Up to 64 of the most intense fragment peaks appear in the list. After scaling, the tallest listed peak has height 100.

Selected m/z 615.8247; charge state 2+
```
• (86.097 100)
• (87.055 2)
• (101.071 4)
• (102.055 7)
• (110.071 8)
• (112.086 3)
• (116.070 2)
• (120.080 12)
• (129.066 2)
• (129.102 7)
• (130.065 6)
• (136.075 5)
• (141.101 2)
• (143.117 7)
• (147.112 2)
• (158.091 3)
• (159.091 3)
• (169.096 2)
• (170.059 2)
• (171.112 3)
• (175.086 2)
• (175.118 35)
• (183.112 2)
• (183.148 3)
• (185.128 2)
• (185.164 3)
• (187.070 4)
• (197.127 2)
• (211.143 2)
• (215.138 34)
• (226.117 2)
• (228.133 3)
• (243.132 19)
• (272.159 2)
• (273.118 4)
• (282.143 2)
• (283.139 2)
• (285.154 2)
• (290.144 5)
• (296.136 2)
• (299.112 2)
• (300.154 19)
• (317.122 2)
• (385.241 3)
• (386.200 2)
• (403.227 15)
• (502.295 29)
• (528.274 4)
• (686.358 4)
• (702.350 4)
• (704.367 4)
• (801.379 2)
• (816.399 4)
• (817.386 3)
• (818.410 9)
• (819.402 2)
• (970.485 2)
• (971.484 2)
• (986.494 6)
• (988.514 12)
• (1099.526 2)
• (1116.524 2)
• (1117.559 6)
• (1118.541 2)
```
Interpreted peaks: 175.118 [y1], 290.144 [y2], 403.227 [y3], 502.295 [y4], 704.367 [y5], 818.410 [y6], 988.514 [y8], 1117.559 [y9], 243.132 [b2], 300.154 [b3], 158.091 [y1-NH3], 273.118 [y2-NH3], 386.200 [y3-NH3], 686.358 [y5-H2O], 801.379 [y6-NH3], 971.484 [y8-NH3], 282.143 [b3-H2O], 215.138 [a2], 272.159 [a3], 143.117 [internal GL-CO], 171.112 [internal GL], 187.070 [internal EG], 228.133 [internal LN], 285.154 [internal GLN], 317.122 [internal NW[+15.9949]], 86.097 [immonium L/I], 87.055 [immonium N], 102.055 [immonium E], 112.086 [immonium R-NH3], 159.091 [immonium W]
Candidates, best first:
#1 IEGLNW[+15.9949]VLDR (confidence 0.90)
Mods: oxidation on W6
Theoretical neutral mass: 1229.6404 Da
Protein: Uncharacterized protein (NITMOv2_0252, A0A0K2G6U1)
Protein positions: 41-50
Taxon: Nitrospira moscoviensis

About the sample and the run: Sample origin: Nitrospira moscoviensis. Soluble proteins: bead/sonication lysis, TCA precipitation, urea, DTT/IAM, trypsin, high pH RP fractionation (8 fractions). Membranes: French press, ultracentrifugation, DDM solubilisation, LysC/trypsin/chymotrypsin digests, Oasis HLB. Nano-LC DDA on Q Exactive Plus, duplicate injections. Sample details: run type: fraction series; strain: M-1; genome: NZ_CP011801.1; material: cells; medium: NOB mineral salts medium with nitrite; setting: membrane bioreactor, steady state; extract: soluble protein fraction, high pH reversed-phase fractionated; fraction: high pH fraction 6. Enzyme used for proteolysis: trypsin.